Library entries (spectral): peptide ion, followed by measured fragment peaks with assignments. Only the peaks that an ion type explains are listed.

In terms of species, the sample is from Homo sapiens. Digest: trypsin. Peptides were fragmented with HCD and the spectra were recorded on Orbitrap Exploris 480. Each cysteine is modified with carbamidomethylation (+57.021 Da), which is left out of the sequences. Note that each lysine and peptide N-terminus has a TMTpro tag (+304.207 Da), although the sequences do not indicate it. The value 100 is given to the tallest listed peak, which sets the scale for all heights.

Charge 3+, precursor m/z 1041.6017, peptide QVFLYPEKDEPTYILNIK
120.081 9 imm. F
136.075 12 imm. Y
305.214 33 whole tag
362.170 5 internal-PTY
405.278 12 a1+
433.272 78 b1+
451.319 85 y1+
504.345 13 a2+
532.340 60 b2+
564.403 33 y2+
651.413 10 a3+
678.446 56 y3+
679.408 70 b3+
764.497 14 a4+
774.430 19 internal-PEKD
791.531 56 y4+
792.489 100 b4+
807.479 12 b8++
864.992 37 b9++
903.472 22 internal-PEKDE
904.612 24 y5+
927.560 19 a5+
929.513 37 b10++
955.555 93 b5+
971.577 7 y11++
1019.556 5 b12-H2O++
1028.564 10 b12++
1035.930 8 prec-NH3+++
1067.678 14 y6+
1084.625 31 y13++
1101.092 6 b13-H2O++
1110.096 19 b13++
1166.155 7 y14++
1166.646 26 b14++
1181.649 8 b7+
1223.188 14 b15++
1265.776 35 y8+
1280.203 8 b16++
1296.232 5 y16++
1296.730 9 y16++ isotope
1337.245 8 y17-NH3++
1394.821 14 y9+
1509.849 5 y10+
Reliability: secure, 99%

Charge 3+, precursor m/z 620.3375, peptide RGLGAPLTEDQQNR
112.087 8 imm. R-NH3
158.092 17 y1-NH3+
175.119 52 y1+
183.149 26 internal-PL-CO
211.144 10 internal-PL
244.092 8 internal-DQ
272.135 10 y2-NH3+
305.213 20 whole tag
380.242 18 b5++
428.769 30 b6++
485.311 22 b7++
501.309 9 b2-NH3+
528.249 11 y4-NH3+
535.835 17 b8++
545.278 100 y4+
550.770 8 y9++
600.356 12 b9++
600.857 14 b9++ isotope
614.336 14 prec-H2O+++
657.869 42 b10++
660.305 38 y5+
671.415 26 b4-NH3+
721.898 11 b11++
731.483 22 a5+
742.451 34 b5-NH3+
759.477 25 b5+
789.346 31 y6+
890.394 74 y7+
1003.477 28 y8+
1100.532 45 y9+
1171.568 8 y10+
1228.588 11 y11+
1398.695 14 y13+
Reliability: secure, 99%